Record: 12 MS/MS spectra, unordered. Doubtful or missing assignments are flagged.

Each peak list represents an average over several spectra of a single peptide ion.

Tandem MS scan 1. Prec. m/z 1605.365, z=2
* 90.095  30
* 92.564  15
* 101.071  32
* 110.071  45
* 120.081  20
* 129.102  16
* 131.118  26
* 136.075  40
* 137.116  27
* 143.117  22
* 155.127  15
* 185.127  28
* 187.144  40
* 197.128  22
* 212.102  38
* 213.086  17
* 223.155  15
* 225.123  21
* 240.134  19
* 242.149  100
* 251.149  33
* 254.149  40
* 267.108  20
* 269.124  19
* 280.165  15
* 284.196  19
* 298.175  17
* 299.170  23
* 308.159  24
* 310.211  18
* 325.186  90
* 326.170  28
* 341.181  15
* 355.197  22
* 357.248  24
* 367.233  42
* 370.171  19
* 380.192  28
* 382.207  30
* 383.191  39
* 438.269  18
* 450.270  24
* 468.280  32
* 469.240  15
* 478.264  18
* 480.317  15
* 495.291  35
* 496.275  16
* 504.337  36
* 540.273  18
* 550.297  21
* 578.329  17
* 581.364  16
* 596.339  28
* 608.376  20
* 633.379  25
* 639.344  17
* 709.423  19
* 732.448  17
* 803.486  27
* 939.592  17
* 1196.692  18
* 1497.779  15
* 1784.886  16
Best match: LQTLGLTQGTVVTISAEGEDEQK[Label:13C(6)15N(2)]AVEHLVK[Label:13C(6)15N(2)]
Reliability: 90%
Bonds covered: 10 of 29 | Source protein: Phosphocarrier protein HPr (ptsH, P0AA04) | Organism: Escherichia coli
Peak labels: 155.127 y1, 504.337 y4, 633.379 y5, 732.448 y6, 803.486 y7, 939.592 y8, 1196.692 y10, 1497.779 y13, 1784.886 y16, 242.149 b2, 137.116 y1-H2O, 225.123 b2-NH3, 325.186 b3-H2O, 326.170 b3-NH3, 438.269 b4-H2O, 495.291 b5-H2O, 496.275 b5-NH3, 608.376 b6-H2O, 709.423 b7-H2O, 284.196 LGL internal, 380.192 EHL internal, 101.071 imm. Q, 110.071 imm. H

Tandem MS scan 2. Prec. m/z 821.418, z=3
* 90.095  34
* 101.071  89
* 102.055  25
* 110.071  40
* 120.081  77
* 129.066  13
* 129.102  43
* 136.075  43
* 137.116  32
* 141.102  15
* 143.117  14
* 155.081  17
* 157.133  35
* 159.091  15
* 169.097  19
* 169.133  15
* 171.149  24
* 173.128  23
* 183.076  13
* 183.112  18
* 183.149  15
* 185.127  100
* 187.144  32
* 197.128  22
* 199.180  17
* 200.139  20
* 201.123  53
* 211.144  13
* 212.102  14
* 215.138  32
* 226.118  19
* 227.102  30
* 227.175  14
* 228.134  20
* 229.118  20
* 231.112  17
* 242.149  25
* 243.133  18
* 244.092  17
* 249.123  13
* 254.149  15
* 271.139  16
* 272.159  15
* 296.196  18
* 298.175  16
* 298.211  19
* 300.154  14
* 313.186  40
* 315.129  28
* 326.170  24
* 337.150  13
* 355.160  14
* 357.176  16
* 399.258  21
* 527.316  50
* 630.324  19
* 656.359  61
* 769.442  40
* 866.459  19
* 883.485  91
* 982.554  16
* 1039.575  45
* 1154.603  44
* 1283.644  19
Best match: LAQFTSLQADLEN[Deamidated]GVNLEQTIR[Deamidated]
Reliability: 25%
Other possibilities: LAQFTSLQADLENGVN[Deamidated]LEQTIR[Deamidated], 5%; LAQFTSLQADLEN[Deamidated]GVN[Deamidated]LEQTIR, 5%; LAQFTSLQ[Deamidated]ADLEN[Deamidated]GVNLEQTIR, 5%
Peak labels (top candidate): 185.127 b2, 313.186 b3, 272.159 y2-NH3, 630.324 b6-H2O, 157.133 a2, 101.071 imm. Q, 102.055 imm. E, 120.081 imm. F

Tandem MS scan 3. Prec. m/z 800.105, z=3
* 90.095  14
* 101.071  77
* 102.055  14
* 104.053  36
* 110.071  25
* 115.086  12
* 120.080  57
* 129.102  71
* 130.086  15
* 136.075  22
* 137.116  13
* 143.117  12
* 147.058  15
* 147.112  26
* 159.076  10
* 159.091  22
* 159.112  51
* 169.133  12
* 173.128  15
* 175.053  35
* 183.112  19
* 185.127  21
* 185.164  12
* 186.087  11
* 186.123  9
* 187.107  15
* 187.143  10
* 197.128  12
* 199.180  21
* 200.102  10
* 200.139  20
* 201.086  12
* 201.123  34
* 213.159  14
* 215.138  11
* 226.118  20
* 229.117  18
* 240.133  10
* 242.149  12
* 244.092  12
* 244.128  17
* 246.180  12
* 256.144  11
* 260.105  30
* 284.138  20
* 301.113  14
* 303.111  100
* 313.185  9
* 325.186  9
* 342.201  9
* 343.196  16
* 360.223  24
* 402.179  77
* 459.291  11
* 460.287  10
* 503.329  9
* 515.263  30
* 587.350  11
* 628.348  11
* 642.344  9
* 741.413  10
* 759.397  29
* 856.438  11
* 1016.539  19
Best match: M[Carboxy]QVILLDKVANLGSLGDQVNVK
Reliability: 90%
Bonds covered: 7 of 21 | Source protein: Large ribosomal subunit protein bL9 (rplI, P0A7R1) | Organism: Escherichia coli
Peak labels: 147.112 y1, 246.180 y2, 360.223 y3, 459.291 y4, 587.350 y5, 759.397 y7, 1016.539 y10, 129.102 y1-H2O, 130.086 y1-NH3, 343.196 y3-NH3, 101.071 imm. Q, 104.053 imm. M

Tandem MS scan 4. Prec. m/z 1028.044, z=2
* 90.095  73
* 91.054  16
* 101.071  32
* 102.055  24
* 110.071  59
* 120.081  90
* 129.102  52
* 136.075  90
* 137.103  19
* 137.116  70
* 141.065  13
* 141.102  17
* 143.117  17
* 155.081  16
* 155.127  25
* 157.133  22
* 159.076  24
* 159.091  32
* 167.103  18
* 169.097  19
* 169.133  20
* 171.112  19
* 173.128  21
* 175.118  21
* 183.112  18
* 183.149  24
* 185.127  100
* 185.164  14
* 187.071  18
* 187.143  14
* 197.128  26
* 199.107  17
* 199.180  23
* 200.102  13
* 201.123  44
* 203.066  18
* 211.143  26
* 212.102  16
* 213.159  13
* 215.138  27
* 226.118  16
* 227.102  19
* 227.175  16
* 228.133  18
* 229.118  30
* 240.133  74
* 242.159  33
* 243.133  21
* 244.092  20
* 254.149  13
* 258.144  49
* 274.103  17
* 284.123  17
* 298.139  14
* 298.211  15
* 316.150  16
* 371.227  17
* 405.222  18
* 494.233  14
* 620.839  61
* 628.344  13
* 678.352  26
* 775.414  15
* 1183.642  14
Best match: GSLLLTDDAR[Label:13C(6)15N(4)]EVFQMALR[Label:13C(6)15N(4)]
Reliability: 90%
Bonds covered: 8 of 17 | Source protein: Spermidine/putrescine-binding periplasmic protein (potD, P0AFK9) | Organism: Escherichia coli
Peak labels: 185.127 y1, 298.211 y2, 628.344 y5, 775.414 y6, 620.839 y10^2, 678.352 y11^2, 258.144 b3, 371.227 b4, 240.133 b3-H2O, 101.071 imm. Q, 102.055 imm. E, 120.081 imm. F

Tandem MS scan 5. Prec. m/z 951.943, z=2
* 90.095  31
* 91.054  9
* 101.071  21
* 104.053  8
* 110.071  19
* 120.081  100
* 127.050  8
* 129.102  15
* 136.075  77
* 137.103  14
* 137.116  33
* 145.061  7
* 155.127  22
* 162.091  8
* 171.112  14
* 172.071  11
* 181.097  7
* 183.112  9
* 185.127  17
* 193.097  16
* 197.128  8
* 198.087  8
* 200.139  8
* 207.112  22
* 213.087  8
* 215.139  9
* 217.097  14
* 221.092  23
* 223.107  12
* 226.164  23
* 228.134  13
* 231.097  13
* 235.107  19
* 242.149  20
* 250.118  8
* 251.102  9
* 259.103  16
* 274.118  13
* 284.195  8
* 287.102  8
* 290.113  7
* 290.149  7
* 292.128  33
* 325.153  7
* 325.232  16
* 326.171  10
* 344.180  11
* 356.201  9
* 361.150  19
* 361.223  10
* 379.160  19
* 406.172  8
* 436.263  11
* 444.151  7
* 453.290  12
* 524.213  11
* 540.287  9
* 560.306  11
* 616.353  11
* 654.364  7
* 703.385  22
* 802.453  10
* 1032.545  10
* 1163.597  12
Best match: FSGNYGNMTEVSYQVAK[Label:13C(6)15N(2)]
Reliability: 99%
Bonds covered: 11 of 16 | Source protein: Protein YdgH (ydgH, P76177) | Organism: Escherichia coli
Peak labels: 155.127 y1, 226.164 y2, 325.232 y3, 453.290 y4, 616.353 y5, 703.385 y6, 802.453 y7, 1032.545 y9, 235.107 b2, 292.128 b3, 406.172 b4, 137.116 y1-H2O, 436.263 y4-NH3, 217.097 b2-H2O, 274.118 b3-H2O, 207.112 a2, 127.050 SG-H2O internal, 145.061 SG internal, 171.112 VA internal, 172.071 GN internal, 193.097 YG-CO internal, 200.139 QV-CO internal, 213.087 TE-H2O internal, 221.092 YG internal, 223.107 SY-CO internal, 228.134 QV internal, 231.097 TE internal, 251.102 SY internal, 259.103 SGN internal, 361.150 SYQ-H2O internal, 379.160 SYQ internal, 101.071 imm. Q, 104.053 imm. M, 120.081 imm. F, 136.075 imm. Y

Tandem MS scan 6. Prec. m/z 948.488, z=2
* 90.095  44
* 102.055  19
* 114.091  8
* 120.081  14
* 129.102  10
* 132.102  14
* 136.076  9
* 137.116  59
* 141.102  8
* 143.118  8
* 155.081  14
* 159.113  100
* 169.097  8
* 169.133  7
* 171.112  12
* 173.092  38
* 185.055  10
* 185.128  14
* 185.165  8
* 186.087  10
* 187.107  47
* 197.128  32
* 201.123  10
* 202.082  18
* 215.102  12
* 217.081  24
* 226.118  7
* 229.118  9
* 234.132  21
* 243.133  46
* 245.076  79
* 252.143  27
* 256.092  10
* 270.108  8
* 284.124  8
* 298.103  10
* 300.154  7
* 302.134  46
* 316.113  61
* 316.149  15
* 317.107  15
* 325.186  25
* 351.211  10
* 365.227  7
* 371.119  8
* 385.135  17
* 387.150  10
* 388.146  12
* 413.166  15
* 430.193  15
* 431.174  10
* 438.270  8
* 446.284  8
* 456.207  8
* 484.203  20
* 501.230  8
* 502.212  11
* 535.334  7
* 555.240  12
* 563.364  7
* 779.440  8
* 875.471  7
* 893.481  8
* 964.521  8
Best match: SVDEAANSDIVDK[Label:13C(6)15N(2)]LVAEL
Reliability: 90%
Bonds covered: 5 of 17 | Source protein: ATP synthase subunit b (atpF, P0ABA0) | Organism: Escherichia coli
Peak labels: 132.102 y1, 187.107 b2, 302.134 b3, 431.174 b4, 502.212 b5, 114.091 y1-H2O, 243.133 y2-H2O, 169.097 b2-H2O, 284.124 b3-H2O, 413.166 b4-H2O, 484.203 b5-H2O, 555.240 b6-H2O, 159.113 a2, 298.103 DEA-H2O internal, 300.154 VAE internal, 316.113 DEA internal, 316.149 SDI internal, 317.107 NSD internal, 351.211 VDK[Label:13C(6)15N(2)] internal, 365.227 DK[Label:13C(6)15N(2)]L internal, 387.150 DEAA internal, 388.146 ANSD internal, 430.193 NSDI internal, 102.055 imm. E

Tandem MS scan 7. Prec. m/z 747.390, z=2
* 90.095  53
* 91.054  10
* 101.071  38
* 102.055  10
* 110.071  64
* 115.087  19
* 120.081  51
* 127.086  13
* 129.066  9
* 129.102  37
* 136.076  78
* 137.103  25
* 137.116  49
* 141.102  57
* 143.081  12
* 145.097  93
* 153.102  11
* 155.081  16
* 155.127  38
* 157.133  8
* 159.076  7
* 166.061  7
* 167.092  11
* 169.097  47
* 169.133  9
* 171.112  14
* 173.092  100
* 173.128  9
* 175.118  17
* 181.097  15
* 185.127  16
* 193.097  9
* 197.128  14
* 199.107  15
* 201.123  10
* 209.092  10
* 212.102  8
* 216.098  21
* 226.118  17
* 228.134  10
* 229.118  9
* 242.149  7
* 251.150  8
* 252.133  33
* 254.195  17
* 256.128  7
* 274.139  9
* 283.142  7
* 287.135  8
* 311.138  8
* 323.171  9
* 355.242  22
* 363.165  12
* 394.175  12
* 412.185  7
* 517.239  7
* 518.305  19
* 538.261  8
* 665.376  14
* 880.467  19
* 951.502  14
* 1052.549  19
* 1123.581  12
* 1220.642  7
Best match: TATPATASQFYTVK[Label:13C(6)15N(2)]
Reliability: 99%
Bonds covered: 11 of 13 | Source protein: Potassium binding protein Kbp (kbp, P0ADE6) | Organism: Escherichia coli
Peak labels: 155.127 y1, 254.195 y2, 355.242 y3, 518.305 y4, 665.376 y5, 880.467 y7, 951.502 y8, 1052.549 y9, 1123.581 y10, 1220.642 y11, 173.092 b2, 274.139 b3, 137.116 y1-H2O, 155.081 b2-H2O, 256.128 b3-H2O, 145.097 a2, 287.135 ASQ internal, 363.165 SQF internal, 394.175 FYT-H2O internal, 412.185 FYT internal, 101.071 imm. Q, 120.081 imm. F, 136.076 imm. Y

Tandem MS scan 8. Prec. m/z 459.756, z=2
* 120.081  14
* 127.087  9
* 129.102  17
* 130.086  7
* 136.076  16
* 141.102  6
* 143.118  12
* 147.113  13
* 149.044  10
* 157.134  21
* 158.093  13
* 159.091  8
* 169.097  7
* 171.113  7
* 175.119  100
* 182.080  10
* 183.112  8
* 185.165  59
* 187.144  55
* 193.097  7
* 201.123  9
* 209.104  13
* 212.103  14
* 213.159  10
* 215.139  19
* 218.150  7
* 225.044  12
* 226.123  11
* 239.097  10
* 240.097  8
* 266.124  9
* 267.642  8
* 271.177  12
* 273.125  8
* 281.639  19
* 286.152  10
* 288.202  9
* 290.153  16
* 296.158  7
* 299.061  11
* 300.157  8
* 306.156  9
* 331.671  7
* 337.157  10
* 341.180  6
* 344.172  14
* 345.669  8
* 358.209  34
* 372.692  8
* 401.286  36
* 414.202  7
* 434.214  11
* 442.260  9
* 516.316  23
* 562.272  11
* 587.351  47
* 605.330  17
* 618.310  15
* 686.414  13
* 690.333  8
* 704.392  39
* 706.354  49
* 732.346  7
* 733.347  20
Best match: VIGFGSPNK
Reliability: 90%
Bonds covered: 3 of 8 | Source protein: Transketolase 2 (tktB, P33570) | Organism: Escherichia coli
Peak labels: 147.113 y1, 358.209 y3, 706.354 y7, 213.159 b2, 129.102 y1-H2O, 130.086 y1-NH3, 341.180 y3-NH3, 185.165 a2, 120.081 imm. F

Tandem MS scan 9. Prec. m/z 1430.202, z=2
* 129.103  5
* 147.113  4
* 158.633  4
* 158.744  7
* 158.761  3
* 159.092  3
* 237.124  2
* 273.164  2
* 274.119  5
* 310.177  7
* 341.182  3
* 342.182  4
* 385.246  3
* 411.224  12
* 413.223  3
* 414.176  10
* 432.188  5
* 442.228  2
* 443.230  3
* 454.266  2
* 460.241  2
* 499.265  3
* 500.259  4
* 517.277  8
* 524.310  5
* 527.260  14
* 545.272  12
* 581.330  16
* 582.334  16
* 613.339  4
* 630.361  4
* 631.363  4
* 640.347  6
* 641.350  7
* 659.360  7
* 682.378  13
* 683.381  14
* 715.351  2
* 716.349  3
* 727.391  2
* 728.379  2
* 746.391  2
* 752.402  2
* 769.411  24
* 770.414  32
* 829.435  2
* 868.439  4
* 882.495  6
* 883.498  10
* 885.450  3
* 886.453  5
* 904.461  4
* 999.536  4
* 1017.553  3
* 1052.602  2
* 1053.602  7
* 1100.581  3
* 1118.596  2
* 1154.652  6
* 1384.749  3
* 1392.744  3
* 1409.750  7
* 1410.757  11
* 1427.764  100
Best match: LSDEVTDSPM[Oxidation]VDKSWTGLISTGITYK
Reliability: 80%
Other possibilities: LSDEVTDSPMVDKSW[Oxidation]TGLISTGITYK, 10%
Source protein: MltA-interacting protein (mipA, P0A908) | Organism: Escherichia coli
Peak labels (top candidate): 147.113 y1, 310.177 y2, 411.224 y3, 524.310 y4, 581.330 y5, 682.378 y6, 769.411 y7, 882.495 y8, 1052.602 y10, 129.103 y1-H2O, 385.246 TGLI internal, 432.188 SWTG internal, 159.092 imm. W

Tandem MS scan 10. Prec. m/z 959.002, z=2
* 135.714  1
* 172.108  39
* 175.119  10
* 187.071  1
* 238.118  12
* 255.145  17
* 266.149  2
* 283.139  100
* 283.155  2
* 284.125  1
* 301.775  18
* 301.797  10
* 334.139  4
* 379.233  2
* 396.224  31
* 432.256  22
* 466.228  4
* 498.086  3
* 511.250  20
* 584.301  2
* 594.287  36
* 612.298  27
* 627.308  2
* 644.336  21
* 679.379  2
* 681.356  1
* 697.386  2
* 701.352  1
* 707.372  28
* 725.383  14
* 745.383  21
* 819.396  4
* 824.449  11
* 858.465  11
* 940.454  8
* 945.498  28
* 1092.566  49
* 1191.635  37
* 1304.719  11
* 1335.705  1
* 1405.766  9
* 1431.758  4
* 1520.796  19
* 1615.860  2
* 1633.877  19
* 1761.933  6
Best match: [Carboxymethyl]-PQIDTLVFSITPDASVR
Reliability: 99%
Bonds covered: 13 of 16 | Source protein: Dipeptide-binding protein (dppA, P23847) | Organism: Escherichia coli
Peak labels: 175.119 y1, 432.256 y4, 644.336 y6, 745.383 y7, 858.465 y8, 945.498 y9, 1092.566 y10, 1191.635 y11, 1304.719 y12, 1405.766 y13, 1520.796 y14, 1633.877 y15, 1761.933 y16, 284.125 b2, 627.308 y6-NH3, 1615.860 y15-H2O

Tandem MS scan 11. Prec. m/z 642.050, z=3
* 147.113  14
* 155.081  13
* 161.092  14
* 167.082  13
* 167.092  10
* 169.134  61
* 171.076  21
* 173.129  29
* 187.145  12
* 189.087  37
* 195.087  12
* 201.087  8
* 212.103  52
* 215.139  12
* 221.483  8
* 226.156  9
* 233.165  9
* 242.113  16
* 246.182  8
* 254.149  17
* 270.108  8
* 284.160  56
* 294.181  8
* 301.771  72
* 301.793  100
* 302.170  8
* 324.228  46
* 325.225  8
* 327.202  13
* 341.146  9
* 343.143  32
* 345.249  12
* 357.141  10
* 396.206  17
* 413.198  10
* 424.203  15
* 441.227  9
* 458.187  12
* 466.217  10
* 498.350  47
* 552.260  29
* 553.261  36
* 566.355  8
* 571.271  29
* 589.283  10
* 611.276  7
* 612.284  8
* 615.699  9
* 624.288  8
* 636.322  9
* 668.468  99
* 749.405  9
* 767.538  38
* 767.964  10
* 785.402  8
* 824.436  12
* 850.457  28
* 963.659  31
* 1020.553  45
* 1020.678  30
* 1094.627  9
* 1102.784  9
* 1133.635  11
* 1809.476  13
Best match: TSAESILTTGPVVPVI[Methyl]VVK
Reliability: 99%
Bonds covered: 9 of 18 | Source protein: KHG/KDPG aldolase (eda, P0A955) | Organism: Escherichia coli
Peak labels: 147.113 y1, 246.182 y2, 345.249 y3, 173.129 y3^2, 668.468 y6, 767.538 y7, 963.659 y9, 1020.678 y10, 189.087 b2, 589.283 b6, 171.076 b2-H2O, 242.113 b3-H2O, 458.187 b5-H2O, 571.271 b6-H2O, 785.402 b8-H2O, 161.092 a2, 254.149 GPV internal, 324.228 PVI[Methyl] internal

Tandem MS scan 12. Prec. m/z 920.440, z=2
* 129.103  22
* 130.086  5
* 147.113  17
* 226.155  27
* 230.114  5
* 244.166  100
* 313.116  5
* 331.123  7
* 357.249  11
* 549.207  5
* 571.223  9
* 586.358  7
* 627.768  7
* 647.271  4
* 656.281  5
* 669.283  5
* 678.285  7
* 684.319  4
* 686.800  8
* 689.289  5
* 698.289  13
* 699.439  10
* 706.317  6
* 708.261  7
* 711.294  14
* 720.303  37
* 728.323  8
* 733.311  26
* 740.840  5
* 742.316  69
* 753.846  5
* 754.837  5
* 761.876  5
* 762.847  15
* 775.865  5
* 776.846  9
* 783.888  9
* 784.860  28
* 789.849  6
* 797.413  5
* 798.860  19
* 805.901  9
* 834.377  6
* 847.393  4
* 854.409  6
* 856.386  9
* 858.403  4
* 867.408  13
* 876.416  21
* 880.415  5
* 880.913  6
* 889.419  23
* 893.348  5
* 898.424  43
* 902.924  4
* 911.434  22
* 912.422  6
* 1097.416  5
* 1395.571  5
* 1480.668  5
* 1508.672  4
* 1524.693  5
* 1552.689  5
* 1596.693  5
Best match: GGDTVTLNETDLTQIPK + a potassium ion in place of a proton (+37.956 Da) (site open)
Reliability: 90%
Source protein: Acid stress chaperone HdeB (hdeB, P0AET2) | Organism: Escherichia coli
Peak labels: 147.113 y1, 244.166 y2, 357.249 y3, 586.358 y5, 699.439 y6, 805.901 y14^2, 331.123 b4, 1596.693 b15, 129.103 y1-H2O, 130.086 y1-NH3, 226.155 y2-H2O, 854.409 y15-H2O^2, 313.116 b4-H2O, 911.434 prec-H2O^2

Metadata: Biological source: Escherichia coli. Fragmentation was carried out by HCD.